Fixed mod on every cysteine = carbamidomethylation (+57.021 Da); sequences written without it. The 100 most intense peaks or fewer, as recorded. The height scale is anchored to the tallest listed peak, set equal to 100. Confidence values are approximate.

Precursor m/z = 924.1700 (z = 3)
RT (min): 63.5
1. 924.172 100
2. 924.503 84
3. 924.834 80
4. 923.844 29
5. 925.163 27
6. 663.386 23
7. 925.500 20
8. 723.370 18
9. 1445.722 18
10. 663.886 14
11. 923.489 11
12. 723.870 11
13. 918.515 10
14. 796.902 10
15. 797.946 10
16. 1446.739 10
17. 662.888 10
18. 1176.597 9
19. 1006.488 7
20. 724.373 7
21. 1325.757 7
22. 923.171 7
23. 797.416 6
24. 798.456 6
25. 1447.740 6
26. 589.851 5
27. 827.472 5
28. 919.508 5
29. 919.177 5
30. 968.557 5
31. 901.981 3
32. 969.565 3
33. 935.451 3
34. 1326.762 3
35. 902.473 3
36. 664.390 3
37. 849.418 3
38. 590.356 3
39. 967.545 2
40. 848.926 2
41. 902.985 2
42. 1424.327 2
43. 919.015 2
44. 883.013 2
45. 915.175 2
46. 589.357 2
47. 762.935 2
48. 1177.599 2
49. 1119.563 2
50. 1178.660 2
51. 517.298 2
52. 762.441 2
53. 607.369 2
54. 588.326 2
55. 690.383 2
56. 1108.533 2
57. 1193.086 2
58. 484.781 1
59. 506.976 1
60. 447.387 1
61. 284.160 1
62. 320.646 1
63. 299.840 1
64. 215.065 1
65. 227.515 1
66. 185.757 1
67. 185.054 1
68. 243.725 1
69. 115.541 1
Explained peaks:
mz,ion
284.160,PVS internal
484.781,b9^2
517.298,y4
588.326,y5
589.851,b11^2
590.356,b11^2 M+1
663.386,b12^2
663.886,b12^2 M+1
664.390,b12^2 M+2
723.370,y14^2
723.870,y14^2 M+1
724.373,y14^2 M+2
762.441,b14^2
796.902,y15^2
797.946,b15^2
883.013,b17^2
901.981,y17^2
918.515,b18^2
919.015,b18^2 M+1
924.172,prec^3
924.503,prec^3 M+1
924.834,prec^3 M+2
925.163,prec^3 M+3
935.451,y8
968.557,b9
969.565,b9 M+1
1006.488,y9
1119.563,y10
1176.597,y11
1177.599,y11 M+1
1325.757,b12
1326.762,b12 M+1
1445.722,y14
Possible peptides:
* RKLPVSSAQ(deam)PLFPTAGLADMTAELQK, highly likely, 90%
PTMs: deamidation on Q9
Chemical formula: C123H204N32O38S
Theoretical neutral mass: 2769.4735 Da
Bonds covered: 10 of 25
Protein: Signal-transducing adaptor protein 2 (STAP2, Q9UGK3)
Location: 368-393
Precursor neutral mass: 2769.488 Da
Order not fixed by the main ion series: R1-Q9, P10-L11, P13-T14, D19-T21, E23-K26

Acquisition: The sample is from Homo sapiens. Fragmented using HCD.